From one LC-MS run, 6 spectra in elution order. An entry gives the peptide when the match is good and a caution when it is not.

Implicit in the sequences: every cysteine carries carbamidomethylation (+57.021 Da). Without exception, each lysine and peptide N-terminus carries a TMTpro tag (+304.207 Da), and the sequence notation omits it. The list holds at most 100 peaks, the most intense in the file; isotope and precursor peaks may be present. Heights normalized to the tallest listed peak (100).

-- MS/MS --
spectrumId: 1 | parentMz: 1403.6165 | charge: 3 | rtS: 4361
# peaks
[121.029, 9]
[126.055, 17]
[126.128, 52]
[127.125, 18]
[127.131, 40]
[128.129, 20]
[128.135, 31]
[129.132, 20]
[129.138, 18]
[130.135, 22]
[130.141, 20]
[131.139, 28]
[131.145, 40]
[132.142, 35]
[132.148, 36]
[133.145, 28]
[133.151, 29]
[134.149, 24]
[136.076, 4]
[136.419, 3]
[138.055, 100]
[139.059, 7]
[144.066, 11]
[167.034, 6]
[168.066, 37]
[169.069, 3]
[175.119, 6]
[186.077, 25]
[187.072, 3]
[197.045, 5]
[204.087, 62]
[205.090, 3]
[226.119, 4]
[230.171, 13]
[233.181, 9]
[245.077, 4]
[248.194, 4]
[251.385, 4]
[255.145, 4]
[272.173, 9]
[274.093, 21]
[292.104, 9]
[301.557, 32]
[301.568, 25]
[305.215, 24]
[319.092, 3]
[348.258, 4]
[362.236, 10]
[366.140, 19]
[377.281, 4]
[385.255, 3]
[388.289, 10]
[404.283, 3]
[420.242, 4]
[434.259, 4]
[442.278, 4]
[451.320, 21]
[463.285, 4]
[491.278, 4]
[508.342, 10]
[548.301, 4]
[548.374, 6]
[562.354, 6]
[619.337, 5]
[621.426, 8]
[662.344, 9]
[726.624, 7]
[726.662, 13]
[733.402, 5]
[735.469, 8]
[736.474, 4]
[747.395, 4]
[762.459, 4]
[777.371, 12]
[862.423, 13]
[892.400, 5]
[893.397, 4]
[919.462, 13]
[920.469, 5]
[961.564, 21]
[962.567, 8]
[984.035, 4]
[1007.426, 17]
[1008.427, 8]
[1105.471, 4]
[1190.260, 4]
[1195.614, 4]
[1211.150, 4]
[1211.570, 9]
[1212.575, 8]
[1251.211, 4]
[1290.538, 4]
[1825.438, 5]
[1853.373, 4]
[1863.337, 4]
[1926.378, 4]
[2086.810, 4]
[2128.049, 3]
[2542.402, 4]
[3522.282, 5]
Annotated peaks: 126.128 tag reporter, 127.125 tag reporter, 127.131 tag reporter, 128.129 tag reporter, 128.135 tag reporter, 129.132 tag reporter, 129.138 tag reporter, 130.135 tag reporter, 130.141 tag reporter, 131.139 tag reporter, 131.145 tag reporter, 132.142 tag reporter, 132.148 tag reporter, 133.145 tag reporter, 133.151 tag reporter, 134.149 tag reporter, 305.215 intact tag, 362.236 b1, 451.320 y1, 508.342 y2, 621.426 y3, 662.344 b4, 735.469 y4, 736.474 y4 13C, 777.371 b5, 892.400 b6, 893.397 b6 13C, 961.564 y6, 962.567 y6 13C, 984.035 y12(2+), 1007.426 b7, 1008.427 b7 13C, 1290.538 b10-H3PO4
Call: GGQDDDDAET[Phospho]GLT[Phospho]EGEGEGEEEKEPENLGK as its M+2 isotope (prob. 0.90)

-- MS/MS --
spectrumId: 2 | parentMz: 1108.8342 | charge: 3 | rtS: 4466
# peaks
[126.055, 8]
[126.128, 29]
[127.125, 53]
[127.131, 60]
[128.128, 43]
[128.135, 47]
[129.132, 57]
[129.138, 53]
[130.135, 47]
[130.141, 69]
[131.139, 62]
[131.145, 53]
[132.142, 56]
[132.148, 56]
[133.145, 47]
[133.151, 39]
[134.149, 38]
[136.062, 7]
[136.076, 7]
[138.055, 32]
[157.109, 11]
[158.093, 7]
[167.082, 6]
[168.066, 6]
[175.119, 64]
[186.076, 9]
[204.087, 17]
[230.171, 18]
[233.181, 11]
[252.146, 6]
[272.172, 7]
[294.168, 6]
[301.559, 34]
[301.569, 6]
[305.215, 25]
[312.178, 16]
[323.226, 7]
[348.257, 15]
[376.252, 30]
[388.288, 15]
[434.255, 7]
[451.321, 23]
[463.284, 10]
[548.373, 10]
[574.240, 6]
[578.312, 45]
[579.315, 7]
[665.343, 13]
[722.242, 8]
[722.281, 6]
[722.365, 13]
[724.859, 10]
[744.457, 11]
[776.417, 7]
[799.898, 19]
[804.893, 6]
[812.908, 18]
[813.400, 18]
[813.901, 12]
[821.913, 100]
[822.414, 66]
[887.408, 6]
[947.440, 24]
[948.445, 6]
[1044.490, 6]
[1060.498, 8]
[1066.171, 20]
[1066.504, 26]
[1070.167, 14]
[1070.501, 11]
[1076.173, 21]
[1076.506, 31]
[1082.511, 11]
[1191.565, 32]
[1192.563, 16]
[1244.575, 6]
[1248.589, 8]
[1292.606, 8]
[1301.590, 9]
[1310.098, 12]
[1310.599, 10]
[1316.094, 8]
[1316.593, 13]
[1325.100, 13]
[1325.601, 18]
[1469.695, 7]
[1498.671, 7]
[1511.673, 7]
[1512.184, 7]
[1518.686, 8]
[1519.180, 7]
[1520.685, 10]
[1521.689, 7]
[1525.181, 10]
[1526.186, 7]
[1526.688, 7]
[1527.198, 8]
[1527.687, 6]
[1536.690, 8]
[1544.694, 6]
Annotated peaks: 126.128 tag reporter, 127.125 tag reporter, 127.131 tag reporter, 128.128 tag reporter, 128.135 tag reporter, 129.132 tag reporter, 129.138 tag reporter, 130.135 tag reporter, 130.141 tag reporter, 131.139 tag reporter, 131.145 tag reporter, 132.142 tag reporter, 132.148 tag reporter, 133.145 tag reporter, 133.151 tag reporter, 134.149 tag reporter, 136.076 immonium Y, 157.109 y1-H2O, 158.093 y1-NH3, 175.119 y1, 294.168 y2-H2O, 305.215 intact tag, 312.178 y2, 348.257 a1, 376.252 b1, 463.284 b2, 578.312 b3, 579.315 b3 13C, 665.343 b4, 722.365 b5, 812.908 y13-NH3(2+), 1082.511 y19(2+)
Call: ASDSGPSSS[Phospho]SSSSSSPPRTPFPYITCHR as its M+1 isotope (prob. 0.40); or ASDSGPSSSSSSSSS[Phospho]PPRTPFPYITCHR as its M+1 isotope (prob. 0.10); or ASDSGPSSSSSSSSSPPRT[Phospho]PFPYITCHR as its M+1 isotope (prob. 0.10); or ASDSGPSSSS[Phospho]SSSSSPPRTPFPYITCHR as its M+1 isotope (prob. 0.05); or something else (prob. 0.35)
The site of the modification is ambiguous.

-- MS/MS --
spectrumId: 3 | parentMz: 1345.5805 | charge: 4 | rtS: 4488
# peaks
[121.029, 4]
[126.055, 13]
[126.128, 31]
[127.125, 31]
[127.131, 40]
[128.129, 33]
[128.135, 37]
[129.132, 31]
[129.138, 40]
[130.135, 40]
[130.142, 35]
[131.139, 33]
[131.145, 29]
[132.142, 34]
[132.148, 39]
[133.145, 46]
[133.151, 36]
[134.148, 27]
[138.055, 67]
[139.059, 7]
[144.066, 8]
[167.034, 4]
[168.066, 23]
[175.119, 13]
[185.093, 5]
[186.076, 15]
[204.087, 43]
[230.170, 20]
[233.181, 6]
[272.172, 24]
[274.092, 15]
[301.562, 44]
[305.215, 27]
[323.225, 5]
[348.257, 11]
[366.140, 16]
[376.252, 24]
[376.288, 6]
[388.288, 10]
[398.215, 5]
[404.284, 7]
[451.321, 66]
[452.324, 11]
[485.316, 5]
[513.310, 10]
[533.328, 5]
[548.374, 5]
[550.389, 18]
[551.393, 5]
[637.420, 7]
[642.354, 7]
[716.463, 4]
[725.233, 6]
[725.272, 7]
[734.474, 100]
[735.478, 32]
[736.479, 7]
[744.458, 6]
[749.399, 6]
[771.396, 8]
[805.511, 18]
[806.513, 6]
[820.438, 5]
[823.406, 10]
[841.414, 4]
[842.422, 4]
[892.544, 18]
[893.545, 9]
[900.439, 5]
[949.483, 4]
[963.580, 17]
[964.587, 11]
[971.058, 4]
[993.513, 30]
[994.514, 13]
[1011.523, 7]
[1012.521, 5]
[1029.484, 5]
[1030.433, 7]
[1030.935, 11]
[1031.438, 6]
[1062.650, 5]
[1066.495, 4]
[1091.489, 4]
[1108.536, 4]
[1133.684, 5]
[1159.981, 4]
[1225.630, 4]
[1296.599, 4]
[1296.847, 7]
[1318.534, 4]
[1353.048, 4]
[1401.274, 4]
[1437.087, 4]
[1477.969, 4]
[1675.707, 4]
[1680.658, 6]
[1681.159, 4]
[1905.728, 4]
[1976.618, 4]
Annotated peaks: 126.128 tag reporter, 127.125 tag reporter, 127.131 tag reporter, 128.129 tag reporter, 128.135 tag reporter, 129.132 tag reporter, 129.138 tag reporter, 130.135 tag reporter, 130.142 tag reporter, 131.139 tag reporter, 131.145 tag reporter, 132.142 tag reporter, 132.148 tag reporter, 133.145 tag reporter, 133.151 tag reporter, 134.148 tag reporter, 305.215 intact tag, 348.257 a1, 376.252 b1, 451.321 y1, 452.324 y1 13C, 485.316 a2, 513.310 b2, 550.389 y2, 551.393 y2 13C, 637.420 y3, 642.354 b3, 716.463 y4-H2O, 734.474 y4, 735.478 y4 13C, 736.479 y4 13C2, 771.396 b4, 805.511 y5, 806.513 y5 13C, 892.544 y6, 893.545 y6 13C, 900.439 b5, 963.580 y7, 964.587 y7 13C, 1029.484 b6, 1030.935 b14(2+), 1031.438 b14(2+) 13C, 1062.650 y8, 1133.684 y9, 1159.981 b16(2+), 1353.048 b20(2+)
Call: AHEEEEEEEEEN[Deamidated]RDEEEGEAT[Phospho]T[Phospho]EEDDKEEAVASAPSVK as its M+1 isotope (prob. 0.90)

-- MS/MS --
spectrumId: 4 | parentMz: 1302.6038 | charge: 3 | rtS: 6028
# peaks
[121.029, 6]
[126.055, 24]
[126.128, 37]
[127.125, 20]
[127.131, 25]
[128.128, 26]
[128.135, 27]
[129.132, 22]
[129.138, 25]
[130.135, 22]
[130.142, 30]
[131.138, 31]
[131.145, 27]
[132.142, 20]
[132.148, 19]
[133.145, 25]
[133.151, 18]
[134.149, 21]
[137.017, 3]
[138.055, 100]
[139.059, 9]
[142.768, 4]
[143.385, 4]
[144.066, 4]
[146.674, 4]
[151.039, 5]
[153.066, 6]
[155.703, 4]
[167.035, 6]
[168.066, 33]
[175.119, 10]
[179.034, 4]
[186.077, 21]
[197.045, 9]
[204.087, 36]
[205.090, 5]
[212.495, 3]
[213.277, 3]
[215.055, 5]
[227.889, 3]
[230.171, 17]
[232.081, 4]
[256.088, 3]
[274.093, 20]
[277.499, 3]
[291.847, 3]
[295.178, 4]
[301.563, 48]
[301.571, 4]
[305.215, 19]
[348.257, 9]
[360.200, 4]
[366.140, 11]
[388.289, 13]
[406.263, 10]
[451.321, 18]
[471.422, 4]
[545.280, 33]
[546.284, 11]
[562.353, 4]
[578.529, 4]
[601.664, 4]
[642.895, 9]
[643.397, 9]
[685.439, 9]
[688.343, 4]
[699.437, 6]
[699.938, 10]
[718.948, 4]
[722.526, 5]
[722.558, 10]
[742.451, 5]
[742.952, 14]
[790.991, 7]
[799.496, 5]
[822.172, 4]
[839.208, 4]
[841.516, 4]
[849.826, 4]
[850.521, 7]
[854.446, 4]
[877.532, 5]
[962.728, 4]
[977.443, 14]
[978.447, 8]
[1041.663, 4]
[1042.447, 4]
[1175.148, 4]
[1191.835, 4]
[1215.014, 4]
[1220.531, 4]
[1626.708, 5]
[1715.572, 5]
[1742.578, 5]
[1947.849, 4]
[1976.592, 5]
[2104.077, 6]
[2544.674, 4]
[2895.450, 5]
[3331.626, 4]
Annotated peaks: 126.128 tag reporter, 127.125 tag reporter, 127.131 tag reporter, 128.128 tag reporter, 128.135 tag reporter, 129.132 tag reporter, 129.138 tag reporter, 130.135 tag reporter, 130.142 tag reporter, 131.138 tag reporter, 131.145 tag reporter, 132.142 tag reporter, 132.148 tag reporter, 133.145 tag reporter, 133.151 tag reporter, 134.149 tag reporter, 175.119 y1, 305.215 intact tag, 360.200 y3, 406.263 b1, 545.280 y5, 546.284 y5 13C, 642.895 b6(2+), 643.397 b6(2+) 13C, 699.437 b7(2+), 699.938 b7(2+) 13C, 742.952 b8(2+), 799.496 b9(2+)
Call: TTTKPFISITAQSSTES[Phospho]AQDAY[Phospho]M[Oxidation]DGQGQR as its M+2 isotope (prob. 0.15); or TTTKPFISITAQSS[Phospho]TESAQDAY[Phospho]M[Oxidation]DGQGQR as its M+2 isotope (prob. 0.10); or TTTKPFISITAQS[Phospho]STESAQDAY[Phospho]M[Oxidation]DGQGQR as its M+2 isotope (prob. 0.10); or TTTKPFISITAQSST[Phospho]ESAQDAY[Phospho]M[Oxidation]DGQGQR as its M+2 isotope (prob. 0.05); or something else (prob. 0.60)
The site of the modification is ambiguous.

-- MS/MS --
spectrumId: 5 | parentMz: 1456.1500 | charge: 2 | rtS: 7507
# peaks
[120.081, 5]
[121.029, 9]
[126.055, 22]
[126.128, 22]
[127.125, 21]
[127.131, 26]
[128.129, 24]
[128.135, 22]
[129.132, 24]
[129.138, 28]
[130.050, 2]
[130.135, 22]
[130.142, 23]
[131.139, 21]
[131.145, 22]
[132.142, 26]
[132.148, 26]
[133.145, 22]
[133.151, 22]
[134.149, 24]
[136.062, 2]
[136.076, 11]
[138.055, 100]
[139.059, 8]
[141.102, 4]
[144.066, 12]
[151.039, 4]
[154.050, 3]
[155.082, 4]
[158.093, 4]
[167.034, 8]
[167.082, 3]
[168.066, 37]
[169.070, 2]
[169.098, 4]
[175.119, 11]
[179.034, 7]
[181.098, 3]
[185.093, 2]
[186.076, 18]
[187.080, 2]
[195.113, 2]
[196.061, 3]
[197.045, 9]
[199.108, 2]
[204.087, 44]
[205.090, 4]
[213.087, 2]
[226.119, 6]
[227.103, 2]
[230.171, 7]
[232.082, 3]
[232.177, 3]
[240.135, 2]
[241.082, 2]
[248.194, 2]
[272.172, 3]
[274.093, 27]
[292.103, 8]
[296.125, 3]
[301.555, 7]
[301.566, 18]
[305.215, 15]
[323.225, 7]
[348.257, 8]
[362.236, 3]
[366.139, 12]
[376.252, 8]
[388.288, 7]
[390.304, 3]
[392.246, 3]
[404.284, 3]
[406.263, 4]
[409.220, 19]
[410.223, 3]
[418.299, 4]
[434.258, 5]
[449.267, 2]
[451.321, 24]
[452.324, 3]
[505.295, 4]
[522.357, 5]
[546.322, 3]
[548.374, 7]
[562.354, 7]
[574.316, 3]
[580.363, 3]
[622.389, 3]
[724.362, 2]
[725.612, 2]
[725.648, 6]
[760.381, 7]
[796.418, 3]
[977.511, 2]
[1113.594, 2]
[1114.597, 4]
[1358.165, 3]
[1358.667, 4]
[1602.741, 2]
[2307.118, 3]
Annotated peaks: 126.128 tag reporter, 127.125 tag reporter, 127.131 tag reporter, 128.129 tag reporter, 128.135 tag reporter, 129.132 tag reporter, 129.138 tag reporter, 130.135 tag reporter, 130.142 tag reporter, 131.139 tag reporter, 131.145 tag reporter, 132.142 tag reporter, 132.148 tag reporter, 133.145 tag reporter, 133.151 tag reporter, 134.149 tag reporter, 136.076 immonium Y, 158.093 y1-NH3, 175.119 y1, 305.215 intact tag, 348.257 a1, 376.252 b1, 409.220 y3, 410.223 y3 13C, 505.295 b2, 574.316 b3-H2O, 724.362 y6, 760.381 b5-H2O, 1113.594 y9, 1114.597 y9 13C
Call: AESADS[Phospho]LGS[Phospho]EDRDLLYSIDAYR as its M+1 isotope (prob. 0.60); or AES[Phospho]ADSLGS[Phospho]EDRDLLYSIDAYR as its M+1 isotope (prob. 0.20); or AES[Phospho]ADS[Phospho]LGSEDRDLLYSIDAYR as its M+1 isotope (prob. 0.10)
The site of the modification is ambiguous.

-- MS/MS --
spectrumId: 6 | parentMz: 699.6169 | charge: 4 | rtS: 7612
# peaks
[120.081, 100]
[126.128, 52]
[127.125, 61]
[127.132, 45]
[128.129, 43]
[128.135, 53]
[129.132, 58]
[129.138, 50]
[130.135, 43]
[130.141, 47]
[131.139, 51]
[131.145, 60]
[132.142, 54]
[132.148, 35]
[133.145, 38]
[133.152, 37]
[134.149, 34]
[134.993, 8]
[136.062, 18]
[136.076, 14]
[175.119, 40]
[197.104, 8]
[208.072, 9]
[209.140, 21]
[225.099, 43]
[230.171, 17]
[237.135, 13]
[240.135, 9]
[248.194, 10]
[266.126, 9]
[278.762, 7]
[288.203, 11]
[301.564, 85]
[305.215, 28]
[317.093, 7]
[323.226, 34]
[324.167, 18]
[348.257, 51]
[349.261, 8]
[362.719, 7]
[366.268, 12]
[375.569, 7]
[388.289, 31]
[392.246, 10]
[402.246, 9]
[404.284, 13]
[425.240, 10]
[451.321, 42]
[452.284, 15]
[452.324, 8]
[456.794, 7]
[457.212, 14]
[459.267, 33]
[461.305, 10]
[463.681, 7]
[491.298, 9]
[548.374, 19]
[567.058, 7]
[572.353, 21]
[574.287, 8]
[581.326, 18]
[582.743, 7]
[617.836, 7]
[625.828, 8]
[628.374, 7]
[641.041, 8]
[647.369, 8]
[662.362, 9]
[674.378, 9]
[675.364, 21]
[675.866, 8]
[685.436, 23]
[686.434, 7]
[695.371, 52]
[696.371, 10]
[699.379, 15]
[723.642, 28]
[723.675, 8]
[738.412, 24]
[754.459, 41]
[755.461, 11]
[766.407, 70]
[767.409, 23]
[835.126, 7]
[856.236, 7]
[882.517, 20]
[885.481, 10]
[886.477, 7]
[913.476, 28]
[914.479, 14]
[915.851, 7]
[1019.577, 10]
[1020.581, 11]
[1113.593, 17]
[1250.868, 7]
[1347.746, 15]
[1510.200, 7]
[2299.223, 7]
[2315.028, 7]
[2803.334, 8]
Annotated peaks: 120.081 immonium F, 126.128 tag reporter, 127.125 tag reporter, 127.132 tag reporter, 128.129 tag reporter, 128.135 tag reporter, 129.132 tag reporter, 129.138 tag reporter, 130.135 tag reporter, 130.141 tag reporter, 131.139 tag reporter, 131.145 tag reporter, 132.142 tag reporter, 132.148 tag reporter, 133.145 tag reporter, 133.152 tag reporter, 134.149 tag reporter, 175.119 y1, 288.203 y2, 305.215 intact tag, 324.167 internal SHV, 402.246 y3, 452.284 b1, 459.267 y4, 572.353 y5, 581.326 b2, 617.836 y11-H3PO4(2+), 625.828 b8(2+), 674.378 y12-H3PO4(2+), 675.364 b9(2+), 675.866 b9(2+) 13C, 685.436 y6, 686.434 y6 13C, 695.371 b3, 696.371 b3 13C, 738.412 a4, 754.459 y7-H3PO4, 755.461 y7-H3PO4 13C, 766.407 b4, 767.409 b4 13C, 882.517 y8-H3PO4, 885.481 a5, 886.477 a5 13C, 913.476 b5, 914.479 b5 13C, 1019.577 y9-H3PO4, 1020.581 y9-H3PO4 13C, 1113.593 b7, 1347.746 y12-H3PO4
Call: FENAFLSHVISQHQS[Phospho]LLGNIR as its M+1 isotope (prob. 0.99)

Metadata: The sample was taken from Mus musculus. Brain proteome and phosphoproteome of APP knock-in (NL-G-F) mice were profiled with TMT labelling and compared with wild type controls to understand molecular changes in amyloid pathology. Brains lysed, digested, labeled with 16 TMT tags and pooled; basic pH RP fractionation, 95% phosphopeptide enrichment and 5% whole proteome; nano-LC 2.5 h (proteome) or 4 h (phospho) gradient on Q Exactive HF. Sample conditions: material: brain. Digested with trypsin. Fragmentation: HCD; instrument: Q Exactive HF.